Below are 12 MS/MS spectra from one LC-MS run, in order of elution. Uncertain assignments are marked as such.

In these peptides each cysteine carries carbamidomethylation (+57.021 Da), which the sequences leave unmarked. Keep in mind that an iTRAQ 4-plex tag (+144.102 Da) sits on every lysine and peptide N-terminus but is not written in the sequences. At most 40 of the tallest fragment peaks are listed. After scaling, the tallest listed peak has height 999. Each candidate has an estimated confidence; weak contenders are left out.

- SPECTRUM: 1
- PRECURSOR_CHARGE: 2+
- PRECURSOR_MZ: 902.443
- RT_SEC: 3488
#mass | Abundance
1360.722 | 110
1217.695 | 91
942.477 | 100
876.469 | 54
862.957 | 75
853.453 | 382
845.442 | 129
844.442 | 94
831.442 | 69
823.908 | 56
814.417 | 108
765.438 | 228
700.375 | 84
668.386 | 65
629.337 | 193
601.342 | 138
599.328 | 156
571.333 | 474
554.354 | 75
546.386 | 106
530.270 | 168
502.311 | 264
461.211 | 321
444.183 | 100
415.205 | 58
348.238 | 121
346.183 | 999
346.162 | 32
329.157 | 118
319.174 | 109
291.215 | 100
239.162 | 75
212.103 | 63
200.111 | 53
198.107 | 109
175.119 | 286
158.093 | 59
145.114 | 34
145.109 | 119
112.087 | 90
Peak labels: nothing assigned
Leading candidate: no peptide assigned

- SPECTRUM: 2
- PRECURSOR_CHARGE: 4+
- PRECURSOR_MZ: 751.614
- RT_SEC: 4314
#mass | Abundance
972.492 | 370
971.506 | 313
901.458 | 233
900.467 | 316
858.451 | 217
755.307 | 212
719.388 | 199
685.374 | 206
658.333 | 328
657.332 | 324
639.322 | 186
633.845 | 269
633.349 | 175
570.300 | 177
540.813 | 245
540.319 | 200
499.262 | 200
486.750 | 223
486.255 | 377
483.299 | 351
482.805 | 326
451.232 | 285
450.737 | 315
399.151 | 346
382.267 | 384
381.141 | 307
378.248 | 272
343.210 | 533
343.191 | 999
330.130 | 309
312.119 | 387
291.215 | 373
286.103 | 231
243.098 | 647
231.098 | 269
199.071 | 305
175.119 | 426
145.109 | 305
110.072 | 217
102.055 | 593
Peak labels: nothing assigned
Leading candidate: no confident match

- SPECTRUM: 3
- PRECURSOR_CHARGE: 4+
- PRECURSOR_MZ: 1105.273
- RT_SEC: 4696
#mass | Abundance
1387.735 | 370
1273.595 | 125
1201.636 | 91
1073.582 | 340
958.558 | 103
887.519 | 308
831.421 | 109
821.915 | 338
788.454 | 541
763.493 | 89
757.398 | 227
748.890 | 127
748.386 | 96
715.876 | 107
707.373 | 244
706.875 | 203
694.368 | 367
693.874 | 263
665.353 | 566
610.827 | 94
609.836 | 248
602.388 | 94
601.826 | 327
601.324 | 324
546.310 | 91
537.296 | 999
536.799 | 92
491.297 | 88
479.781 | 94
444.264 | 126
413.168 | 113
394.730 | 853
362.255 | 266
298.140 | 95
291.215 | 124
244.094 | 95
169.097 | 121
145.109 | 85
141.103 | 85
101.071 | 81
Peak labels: nothing assigned
Leading candidate: unassigned

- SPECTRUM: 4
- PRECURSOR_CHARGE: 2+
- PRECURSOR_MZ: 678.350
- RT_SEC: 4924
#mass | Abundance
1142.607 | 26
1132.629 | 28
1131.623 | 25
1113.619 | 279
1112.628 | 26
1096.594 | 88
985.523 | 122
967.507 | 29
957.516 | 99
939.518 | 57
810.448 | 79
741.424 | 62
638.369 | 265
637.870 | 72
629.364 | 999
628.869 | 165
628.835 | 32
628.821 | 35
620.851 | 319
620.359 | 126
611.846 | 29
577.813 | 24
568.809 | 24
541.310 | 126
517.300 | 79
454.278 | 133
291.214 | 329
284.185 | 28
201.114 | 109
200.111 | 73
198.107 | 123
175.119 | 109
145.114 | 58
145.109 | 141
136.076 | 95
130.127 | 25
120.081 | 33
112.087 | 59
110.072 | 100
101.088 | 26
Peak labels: 112.087 (imm. R-NH3), 120.081 (imm. F), 136.076 (imm. Y), 145.109 (whole tag), 291.214 (y1), 454.278 (y2), 517.300 (b3-H3PO4), 541.310 (y3), 629.364 (precursor-H3PO4(2+)), 741.424 (y5), 810.448 (y6-H3PO4), 957.516 (y7-H3PO4), 967.507 (b7-H3PO4)
Leading candidate: RFS(+79.97)SLSYK (confidence 0.95)

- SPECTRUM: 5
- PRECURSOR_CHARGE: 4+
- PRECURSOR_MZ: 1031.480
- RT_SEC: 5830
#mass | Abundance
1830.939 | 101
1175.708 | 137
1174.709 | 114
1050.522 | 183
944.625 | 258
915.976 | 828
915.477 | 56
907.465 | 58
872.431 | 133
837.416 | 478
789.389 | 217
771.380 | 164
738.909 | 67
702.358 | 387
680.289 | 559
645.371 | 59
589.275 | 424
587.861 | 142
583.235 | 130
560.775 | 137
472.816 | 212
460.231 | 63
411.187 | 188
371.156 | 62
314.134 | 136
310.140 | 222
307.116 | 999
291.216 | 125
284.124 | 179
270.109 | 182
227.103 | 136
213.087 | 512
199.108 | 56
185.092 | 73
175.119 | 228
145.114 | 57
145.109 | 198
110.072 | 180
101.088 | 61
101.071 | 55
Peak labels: nothing assigned
Leading candidate: not identified

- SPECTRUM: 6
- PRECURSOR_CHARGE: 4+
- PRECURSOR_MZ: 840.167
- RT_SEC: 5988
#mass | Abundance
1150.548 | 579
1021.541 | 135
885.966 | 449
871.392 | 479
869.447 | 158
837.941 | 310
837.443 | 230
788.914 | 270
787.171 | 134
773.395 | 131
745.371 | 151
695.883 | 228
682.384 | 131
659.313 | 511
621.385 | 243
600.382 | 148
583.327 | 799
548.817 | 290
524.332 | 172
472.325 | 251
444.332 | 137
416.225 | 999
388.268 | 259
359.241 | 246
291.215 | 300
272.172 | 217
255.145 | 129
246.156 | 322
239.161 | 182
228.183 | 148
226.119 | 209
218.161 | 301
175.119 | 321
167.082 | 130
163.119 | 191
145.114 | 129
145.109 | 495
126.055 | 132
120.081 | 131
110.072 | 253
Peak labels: nothing assigned
Leading candidate: no reliable match

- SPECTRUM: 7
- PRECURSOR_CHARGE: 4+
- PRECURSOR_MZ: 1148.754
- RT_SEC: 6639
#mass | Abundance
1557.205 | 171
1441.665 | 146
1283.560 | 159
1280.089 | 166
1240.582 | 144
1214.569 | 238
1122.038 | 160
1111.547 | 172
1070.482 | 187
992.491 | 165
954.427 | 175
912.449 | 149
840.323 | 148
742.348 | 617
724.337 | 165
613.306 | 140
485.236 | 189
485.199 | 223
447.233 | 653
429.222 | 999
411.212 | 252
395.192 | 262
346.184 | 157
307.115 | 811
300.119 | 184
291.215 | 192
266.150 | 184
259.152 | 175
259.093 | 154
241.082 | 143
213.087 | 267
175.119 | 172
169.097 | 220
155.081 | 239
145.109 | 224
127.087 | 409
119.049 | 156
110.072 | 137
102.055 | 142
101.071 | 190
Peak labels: nothing assigned
Leading candidate: unidentified

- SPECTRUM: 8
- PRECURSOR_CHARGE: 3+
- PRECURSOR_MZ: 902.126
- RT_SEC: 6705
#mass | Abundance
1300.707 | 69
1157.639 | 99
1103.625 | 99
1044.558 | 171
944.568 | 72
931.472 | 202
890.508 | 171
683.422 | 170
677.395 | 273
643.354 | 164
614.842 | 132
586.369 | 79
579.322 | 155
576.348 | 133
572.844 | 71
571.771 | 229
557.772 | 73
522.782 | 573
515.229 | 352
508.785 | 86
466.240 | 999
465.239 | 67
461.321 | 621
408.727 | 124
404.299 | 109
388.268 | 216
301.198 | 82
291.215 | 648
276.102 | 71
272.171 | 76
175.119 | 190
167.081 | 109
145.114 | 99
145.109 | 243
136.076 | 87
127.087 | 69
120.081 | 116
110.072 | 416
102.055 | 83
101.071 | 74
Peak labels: nothing assigned
Leading candidate: no reliable match

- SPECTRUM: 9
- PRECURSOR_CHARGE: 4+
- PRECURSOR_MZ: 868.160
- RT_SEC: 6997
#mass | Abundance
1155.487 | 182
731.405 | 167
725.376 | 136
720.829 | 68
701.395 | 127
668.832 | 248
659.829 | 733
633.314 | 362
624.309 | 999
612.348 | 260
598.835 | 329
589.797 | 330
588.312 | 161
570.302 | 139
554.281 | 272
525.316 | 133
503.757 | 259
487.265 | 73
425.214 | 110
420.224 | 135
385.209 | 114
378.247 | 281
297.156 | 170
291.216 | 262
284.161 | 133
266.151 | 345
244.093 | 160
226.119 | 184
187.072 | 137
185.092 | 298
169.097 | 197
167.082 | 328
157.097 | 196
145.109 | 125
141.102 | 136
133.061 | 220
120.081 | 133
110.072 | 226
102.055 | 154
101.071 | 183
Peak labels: nothing assigned
Leading candidate: no confident match

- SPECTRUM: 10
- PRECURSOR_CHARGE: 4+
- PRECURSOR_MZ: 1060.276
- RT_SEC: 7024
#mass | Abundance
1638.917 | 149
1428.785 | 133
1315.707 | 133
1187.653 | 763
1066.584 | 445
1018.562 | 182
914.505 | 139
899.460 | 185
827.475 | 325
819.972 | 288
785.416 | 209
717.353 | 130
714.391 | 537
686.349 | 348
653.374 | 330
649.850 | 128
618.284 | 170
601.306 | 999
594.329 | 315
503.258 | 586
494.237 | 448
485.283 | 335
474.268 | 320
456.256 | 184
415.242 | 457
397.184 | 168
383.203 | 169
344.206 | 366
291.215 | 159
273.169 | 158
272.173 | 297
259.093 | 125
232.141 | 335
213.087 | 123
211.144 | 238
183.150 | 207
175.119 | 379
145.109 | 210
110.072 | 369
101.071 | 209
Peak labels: nothing assigned
Leading candidate: no confident match

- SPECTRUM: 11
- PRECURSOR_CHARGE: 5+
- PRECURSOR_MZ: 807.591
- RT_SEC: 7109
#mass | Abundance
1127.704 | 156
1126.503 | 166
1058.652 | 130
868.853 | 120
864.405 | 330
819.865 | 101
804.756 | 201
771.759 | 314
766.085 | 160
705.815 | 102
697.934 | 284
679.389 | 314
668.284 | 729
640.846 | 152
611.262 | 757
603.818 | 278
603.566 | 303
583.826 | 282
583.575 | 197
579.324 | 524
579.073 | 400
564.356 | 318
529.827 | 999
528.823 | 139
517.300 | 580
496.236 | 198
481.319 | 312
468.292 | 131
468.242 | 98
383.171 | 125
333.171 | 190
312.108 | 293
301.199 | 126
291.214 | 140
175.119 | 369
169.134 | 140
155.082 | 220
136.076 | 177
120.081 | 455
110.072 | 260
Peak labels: nothing assigned
Leading candidate: not identified

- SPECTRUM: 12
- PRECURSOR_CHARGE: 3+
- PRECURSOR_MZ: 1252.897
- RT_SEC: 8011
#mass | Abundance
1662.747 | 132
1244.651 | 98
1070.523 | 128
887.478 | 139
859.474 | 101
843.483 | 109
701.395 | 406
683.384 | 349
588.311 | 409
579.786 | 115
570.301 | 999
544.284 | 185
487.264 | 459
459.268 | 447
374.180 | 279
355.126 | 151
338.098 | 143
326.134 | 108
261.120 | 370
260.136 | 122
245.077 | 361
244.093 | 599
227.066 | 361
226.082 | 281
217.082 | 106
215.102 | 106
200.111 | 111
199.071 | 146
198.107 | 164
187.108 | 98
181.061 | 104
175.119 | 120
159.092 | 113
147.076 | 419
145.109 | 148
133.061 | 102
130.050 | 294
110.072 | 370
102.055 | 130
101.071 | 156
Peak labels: nothing assigned
Leading candidate: no confident match

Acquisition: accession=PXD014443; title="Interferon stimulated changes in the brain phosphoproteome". The sample was sourced from Mus musculus. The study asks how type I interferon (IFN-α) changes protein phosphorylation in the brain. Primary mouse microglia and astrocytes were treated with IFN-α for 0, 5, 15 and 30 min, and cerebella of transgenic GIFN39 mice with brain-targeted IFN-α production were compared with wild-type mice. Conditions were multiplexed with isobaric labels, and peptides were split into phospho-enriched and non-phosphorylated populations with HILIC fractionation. Recorded for this sample: material: primary astrocytes; extract: singly phosphorylated peptides; fraction: 2. The digest was prepared with trypsin. Measured on Q Exactive.